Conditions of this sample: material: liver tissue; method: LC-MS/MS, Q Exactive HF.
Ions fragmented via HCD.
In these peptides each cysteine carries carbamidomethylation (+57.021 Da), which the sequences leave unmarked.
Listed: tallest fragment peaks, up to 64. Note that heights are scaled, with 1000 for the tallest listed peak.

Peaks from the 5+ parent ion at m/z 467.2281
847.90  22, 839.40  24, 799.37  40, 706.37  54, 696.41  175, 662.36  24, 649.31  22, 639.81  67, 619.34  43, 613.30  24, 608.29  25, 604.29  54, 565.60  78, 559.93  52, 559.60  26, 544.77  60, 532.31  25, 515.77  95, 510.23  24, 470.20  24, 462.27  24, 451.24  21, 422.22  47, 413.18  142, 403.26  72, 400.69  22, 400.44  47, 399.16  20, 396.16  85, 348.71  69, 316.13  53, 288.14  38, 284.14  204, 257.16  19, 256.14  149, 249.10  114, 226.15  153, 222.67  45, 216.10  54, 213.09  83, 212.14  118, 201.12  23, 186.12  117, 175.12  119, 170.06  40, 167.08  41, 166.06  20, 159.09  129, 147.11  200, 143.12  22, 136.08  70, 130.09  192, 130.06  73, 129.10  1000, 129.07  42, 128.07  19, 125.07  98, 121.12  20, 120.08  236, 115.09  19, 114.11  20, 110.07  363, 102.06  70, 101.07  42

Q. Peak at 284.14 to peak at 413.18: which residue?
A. Peak-to-peak difference 129.04; matches glutamate (E), residue mass 129.04.

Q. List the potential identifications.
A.
1. PWEPKPDWAHTGSHSSEAGKK (secure, 99%)

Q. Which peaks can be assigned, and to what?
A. [(102.06, "immonium E"), (110.07, "immonium H"), (129.10, "y1-18"), (130.09, "y1-17"), (147.11, "y1"), (159.09, "immonium W"), (256.14, "a2"), (257.16, "int AGK"), (284.14, "b2"), (399.16, "int PDW"), (403.26, "y4"), (413.18, "b3"), (422.22, "y8^2"), (470.20, "int PDWA"), (510.23, "b4"), (532.31, "y5"), (544.77, "y11^2"), (565.60, "y16^3"), (604.29, "y12-18^2"), (608.29, "y17^3"), (613.30, "y12^2"), (619.34, "y6"), (639.81, "y13-18^2"), (706.37, "y7"), (799.37, "y15^2"), (847.90, "y16^2")]